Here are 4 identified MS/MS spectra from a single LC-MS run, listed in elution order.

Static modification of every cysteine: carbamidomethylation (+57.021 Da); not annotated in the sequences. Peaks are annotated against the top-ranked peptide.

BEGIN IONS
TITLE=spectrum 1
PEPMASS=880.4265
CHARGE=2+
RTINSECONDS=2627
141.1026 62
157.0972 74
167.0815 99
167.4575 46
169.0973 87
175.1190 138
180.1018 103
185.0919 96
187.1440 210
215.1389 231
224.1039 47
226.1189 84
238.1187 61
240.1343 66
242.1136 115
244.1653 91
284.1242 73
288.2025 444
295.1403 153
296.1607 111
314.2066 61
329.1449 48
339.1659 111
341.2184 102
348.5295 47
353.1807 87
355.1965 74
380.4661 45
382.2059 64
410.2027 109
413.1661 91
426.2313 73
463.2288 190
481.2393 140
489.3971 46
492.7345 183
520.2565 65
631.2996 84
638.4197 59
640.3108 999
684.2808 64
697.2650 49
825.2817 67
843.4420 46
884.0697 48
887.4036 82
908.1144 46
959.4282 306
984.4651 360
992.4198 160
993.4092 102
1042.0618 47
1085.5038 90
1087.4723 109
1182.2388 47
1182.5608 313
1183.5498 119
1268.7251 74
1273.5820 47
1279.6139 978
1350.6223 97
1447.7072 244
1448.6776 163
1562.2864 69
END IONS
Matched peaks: 141.1026 (int. PA-CO), 157.0972 (int. PS-CO), 167.0815 (int. PS-H2O), 169.0973 (int. PA), 175.1190 (y1), 185.0919 (int. PS), 224.1039 (int. GPS-H2O), 226.1189 (b3), 242.1136 (int. GPS), 288.2025 (y2), 295.1403 (b4-H2O), 296.1607 (int. PPT), 339.1659 (int. GPSP), 353.1807 (int. PSPA), 382.2059 (a5), 410.2027 (b5), 463.2288 (b6-H2O), 481.2393 (b6), 492.7345 (y8++), 631.2996 (y11-H2O++), 640.3108 (y11++), 697.2650 (int. PPEEED), 887.4036 (y7), 984.4651 (y8), 1085.5038 (y9), 1182.5608 (y10), 1279.6139 (y11), 1447.7072 (y13)
Likeliest peptide: AGPSPAPPTPPEEEDLR, probability 99%
Monoisotopic mass: 1758.8424 Da | Cleavages seen: 10 of 16

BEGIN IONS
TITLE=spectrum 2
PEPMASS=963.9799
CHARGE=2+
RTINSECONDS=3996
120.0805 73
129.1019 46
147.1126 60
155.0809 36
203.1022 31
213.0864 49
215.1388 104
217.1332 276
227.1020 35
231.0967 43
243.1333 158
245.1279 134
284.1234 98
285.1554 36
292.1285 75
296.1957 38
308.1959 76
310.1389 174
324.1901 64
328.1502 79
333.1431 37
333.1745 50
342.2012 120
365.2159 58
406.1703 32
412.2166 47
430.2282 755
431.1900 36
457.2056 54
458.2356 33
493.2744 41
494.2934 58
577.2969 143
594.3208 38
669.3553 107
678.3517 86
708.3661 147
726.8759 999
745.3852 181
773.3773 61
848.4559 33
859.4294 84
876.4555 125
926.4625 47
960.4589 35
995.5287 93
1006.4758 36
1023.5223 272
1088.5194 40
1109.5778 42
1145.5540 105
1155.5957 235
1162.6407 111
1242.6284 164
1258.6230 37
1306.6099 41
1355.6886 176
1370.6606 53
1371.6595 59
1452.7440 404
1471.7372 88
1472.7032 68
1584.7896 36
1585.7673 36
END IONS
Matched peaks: 120.0805 (immonium F), 129.1019 (y1-H2O), 147.1126 (y1), 155.0809 (int. PG), 203.1022 (a2), 213.0864 (b2-H2O), 217.1332 (int. PF-CO), 231.0967 (b2), 245.1279 (int. PF), 284.1234 (int. PGE), 308.1959 (int. PPL), 310.1389 (b3-H2O), 328.1502 (b3), 333.1745 (y3), 365.2159 (int. PPLG), 412.2166 (y4-H2O), 430.2282 (y4), 431.1900 (int. FPGE), 457.2056 (b4-H2O), 493.2744 (int. PPLGQ), 577.2969 (y5), 594.3208 (int. PPLGQT), 678.3517 (y13++), 726.8759 (y14++), 745.3852 (y7), 859.4294 (y8), 1145.5540 (y11), 1355.6886 (y13), 1452.7440 (y14)
Likeliest peptide: Q[+0.9840]TPFPPLGQTNPAFPGEK, probability 99%
Monoisotopic mass: 1925.9523 Da | Cleavages seen: 11 of 17

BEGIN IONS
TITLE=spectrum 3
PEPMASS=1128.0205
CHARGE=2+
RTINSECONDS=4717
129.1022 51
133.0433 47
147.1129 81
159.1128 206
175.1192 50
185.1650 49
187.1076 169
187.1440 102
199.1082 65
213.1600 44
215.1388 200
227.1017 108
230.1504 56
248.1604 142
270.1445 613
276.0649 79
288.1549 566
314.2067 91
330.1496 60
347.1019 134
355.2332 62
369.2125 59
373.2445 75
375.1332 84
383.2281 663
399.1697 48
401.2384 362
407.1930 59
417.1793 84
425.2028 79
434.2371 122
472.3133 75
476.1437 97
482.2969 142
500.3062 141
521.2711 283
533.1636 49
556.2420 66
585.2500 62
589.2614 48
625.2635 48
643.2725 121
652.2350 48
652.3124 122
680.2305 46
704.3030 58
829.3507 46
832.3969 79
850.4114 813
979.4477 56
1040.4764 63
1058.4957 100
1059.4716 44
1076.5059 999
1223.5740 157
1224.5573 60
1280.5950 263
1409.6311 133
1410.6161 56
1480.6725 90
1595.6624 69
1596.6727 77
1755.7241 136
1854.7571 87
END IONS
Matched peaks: 129.1022 (y1-H2O), 133.0433 (immonium C(cam)), 147.1129 (y1), 159.1128 (a2), 185.1650 (int. LV-CO), 187.1076 (b2), 187.1440 (int. TL-CO), 199.1082 (int. PT), 213.1600 (int. LV), 215.1388 (int. TL), 227.1017 (int. PE), 230.1504 (y2-H2O), 248.1604 (y2), 270.1445 (b3-H2O), 276.0649 (int. CD), 288.1549 (b3), 314.2067 (int. VTL), 330.1496 (int. PTM), 347.1019 (int. CDA), 373.2445 (a4), 375.1332 (int. VCD), 383.2281 (b4-H2O), 401.2384 (b4), 417.1793 (int. PTMS), 425.2028 (int. PEPT), 434.2371 (y3), 472.3133 (a5), 476.1437 (int. CDAE), 482.2969 (b5-H2O), 500.3062 (b5), 521.2711 (y4), 556.2420 (int. PEPTM), 643.2725 (int. PEPTMS), 652.3124 (y5), 704.3030 (int. PTMSWT), 832.3969 (y7-H2O), 850.4114 (y7), 979.4477 (y8), 1058.4957 (y9-H2O), 1059.4716 (y9-NH3), 1076.5059 (y9), 1223.5740 (y10), 1280.5950 (y11), 1409.6311 (y12), 1480.6725 (y13), 1755.7241 (y15)
Likeliest peptide: SVTLVCDAEGFPEPTMSWTK, probability 99%
Monoisotopic mass: 2254.0286 Da | Cleavages seen: 16 of 19

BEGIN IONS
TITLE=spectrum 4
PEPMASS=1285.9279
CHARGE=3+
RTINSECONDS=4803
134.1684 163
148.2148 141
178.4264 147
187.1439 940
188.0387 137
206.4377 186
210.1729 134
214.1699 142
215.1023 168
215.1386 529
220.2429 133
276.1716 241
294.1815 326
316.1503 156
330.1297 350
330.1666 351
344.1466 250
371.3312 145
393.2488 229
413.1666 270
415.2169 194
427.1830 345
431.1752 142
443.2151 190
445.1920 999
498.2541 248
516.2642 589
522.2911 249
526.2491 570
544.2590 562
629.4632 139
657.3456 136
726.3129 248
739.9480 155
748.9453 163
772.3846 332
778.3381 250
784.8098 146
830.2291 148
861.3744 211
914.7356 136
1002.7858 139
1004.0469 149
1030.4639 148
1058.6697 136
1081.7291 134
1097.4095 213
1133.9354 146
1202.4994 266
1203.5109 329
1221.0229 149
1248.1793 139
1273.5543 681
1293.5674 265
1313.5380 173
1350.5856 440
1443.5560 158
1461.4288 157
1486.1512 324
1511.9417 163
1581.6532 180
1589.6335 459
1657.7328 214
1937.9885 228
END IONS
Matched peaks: 187.1439 (a2), 215.1386 (b2), 276.1716 (y2-H2O), 294.1815 (y2), 330.1297 (int. DDV), 330.1666 (b3), 344.1466 (int. LDD), 393.2488 (y3), 427.1830 (b4-H2O), 443.2151 (int. LDDV), 445.1920 (b4), 516.2642 (a5), 522.2911 (y4), 526.2491 (b5-H2O), 544.2590 (b5), 657.3456 (b6), 772.3846 (y6), 1030.4639 (y8), 1273.5543 (y11)
Likeliest peptide: TLDDVIQTGVDNPGHPYIMTVGCVAGDEESYEVFK, probability 90%
Monoisotopic mass: 3854.7655 Da | Cleavages seen: 11 of 34

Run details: Material from Homo sapiens was analysed. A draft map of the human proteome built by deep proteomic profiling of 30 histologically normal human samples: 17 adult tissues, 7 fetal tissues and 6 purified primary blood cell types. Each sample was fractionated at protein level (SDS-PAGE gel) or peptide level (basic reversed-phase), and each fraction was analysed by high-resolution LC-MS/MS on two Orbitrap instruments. Sample details: clinical group: histologically normal; time: adult; material: retina; extract: basic reversed-phase peptide fractionation; method: basic reversed-phase fractionation, LTQ Orbitrap Elite; fraction: 14. Spectra were acquired by HCD fragmentation.